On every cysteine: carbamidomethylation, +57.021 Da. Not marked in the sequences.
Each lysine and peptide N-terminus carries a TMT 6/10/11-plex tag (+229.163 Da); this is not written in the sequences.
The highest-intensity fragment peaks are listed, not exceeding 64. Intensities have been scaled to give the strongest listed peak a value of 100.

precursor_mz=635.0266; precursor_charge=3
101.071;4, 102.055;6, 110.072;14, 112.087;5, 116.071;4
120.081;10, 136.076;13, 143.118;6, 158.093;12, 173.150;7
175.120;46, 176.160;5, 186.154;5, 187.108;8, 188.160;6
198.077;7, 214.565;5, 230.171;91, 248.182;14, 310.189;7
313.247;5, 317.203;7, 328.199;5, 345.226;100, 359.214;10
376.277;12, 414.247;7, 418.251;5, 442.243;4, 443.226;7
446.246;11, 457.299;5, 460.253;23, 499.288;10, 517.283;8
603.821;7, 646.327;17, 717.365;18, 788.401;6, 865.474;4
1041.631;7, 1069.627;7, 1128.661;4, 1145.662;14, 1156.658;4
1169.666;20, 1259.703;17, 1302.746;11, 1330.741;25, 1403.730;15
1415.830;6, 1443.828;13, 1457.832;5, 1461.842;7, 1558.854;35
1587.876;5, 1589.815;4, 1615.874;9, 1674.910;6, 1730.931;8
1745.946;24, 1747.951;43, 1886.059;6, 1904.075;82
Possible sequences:
1. SEAEAAKNALN[+0.9840]GIR | very strong
PTMs: deamidation on N11
Intensity explained: 55%
Backbone bonds with an ion: 13 of 13
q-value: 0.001
Source protein: RNA-binding protein with multiple splicing (RBPMS, Q93062)
Residues: 72-85
Order not shown by the fragments: none
Ion assignments: 102.055: imm(E) | 112.087: imm(R-NH3) | 158.093: y1-NH3+ | 175.120: y1+ | 230.171: whole tag | 317.203: b1+ | 328.199: y3-NH3+ | 345.226: y3+ | 418.251: a2+ | 442.243: y4-H2O+ | 443.226: y4-NH3+ | 446.246: b2+ | 460.253: y4+ | 517.283: b3+ | 646.327: b4+ | 717.365: b5+ | 788.401: b6+ | 1145.662: b7+ | 1259.703: b8+ | 1302.746: a9+ | 1330.741: b9+ | 1415.830: a10+ | 1443.828: b10+ | 1457.832: y12+ | 1558.854: b11+ | 1587.876: a12+ | 1615.874: b12+

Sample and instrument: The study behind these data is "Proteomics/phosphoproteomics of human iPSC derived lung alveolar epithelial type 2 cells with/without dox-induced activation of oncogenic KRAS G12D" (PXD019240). The origin of the sample is Homo sapiens. Recorded for this sample: strain: iPSC line with NKX2-1 GFP and SFTPC tdTomato reporters; material: iPSC-derived alveolar epithelial type 2 cells; genotype: doxycycline-inducible KRAS G12D in AAVS1; extract: whole proteome; tmt mix: doxycycline vs vehicle. Proteolysis was carried out with trypsin. Data were collected on Q Exactive HF-X. Note that fragments of known charge are reported as if singly charged.